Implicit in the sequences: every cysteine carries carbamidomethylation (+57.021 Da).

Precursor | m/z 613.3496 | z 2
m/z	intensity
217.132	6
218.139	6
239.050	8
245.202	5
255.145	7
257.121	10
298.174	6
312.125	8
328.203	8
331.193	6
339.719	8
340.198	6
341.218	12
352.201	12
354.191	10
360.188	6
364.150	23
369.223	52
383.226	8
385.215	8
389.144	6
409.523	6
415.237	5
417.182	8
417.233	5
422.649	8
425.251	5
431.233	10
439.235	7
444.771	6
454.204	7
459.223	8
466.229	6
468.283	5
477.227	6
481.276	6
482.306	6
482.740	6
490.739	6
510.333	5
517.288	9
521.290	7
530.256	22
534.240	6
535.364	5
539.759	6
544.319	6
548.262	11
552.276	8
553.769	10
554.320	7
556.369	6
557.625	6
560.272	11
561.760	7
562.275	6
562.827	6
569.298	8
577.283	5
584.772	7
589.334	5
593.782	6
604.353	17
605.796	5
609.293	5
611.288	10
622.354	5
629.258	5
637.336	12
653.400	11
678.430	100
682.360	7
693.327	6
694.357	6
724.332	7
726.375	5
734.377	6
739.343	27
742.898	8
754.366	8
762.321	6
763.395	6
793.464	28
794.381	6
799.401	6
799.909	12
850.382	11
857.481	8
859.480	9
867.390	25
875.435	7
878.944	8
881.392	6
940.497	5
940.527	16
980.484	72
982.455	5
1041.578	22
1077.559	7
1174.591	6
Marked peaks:
y2-17: 255.15
y6(2+): 339.72
y3-17: 352.20
TFD internal: 364.15
y3: 369.22
b4-18: 415.24
FDPV internal: 459.22
y4: 482.31
y9(2+): 521.29
b5-18: 530.26
b5: 548.26
p-18(2+): 604.35
y6: 678.43
b7-18: 726.38
y7: 793.46
b8: 857.48
y8: 940.53
y9: 1041.58
Matches:
1) ALTFDPVLPPR - 0.99
Mods: none
Explained intensity: 35%
Bonds covered: 6 of 10
Source protein: histidine kinase (phoR, A0A0H3C6G0)
Taxon: Caulobacter vibrioides
Neutral mass: 1224.685 Da
Order taken from the database: A1-L2, P6-V7, P9-R11

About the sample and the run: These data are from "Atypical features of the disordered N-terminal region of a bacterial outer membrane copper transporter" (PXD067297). The sample was taken from Caulobacter vibrioides NA1000. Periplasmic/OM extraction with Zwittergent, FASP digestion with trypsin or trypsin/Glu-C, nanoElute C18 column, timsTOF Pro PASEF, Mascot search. Sample details: strain: NA1000; medium: PYE. The digestion used trypsin. Instrument | timsTOF Pro.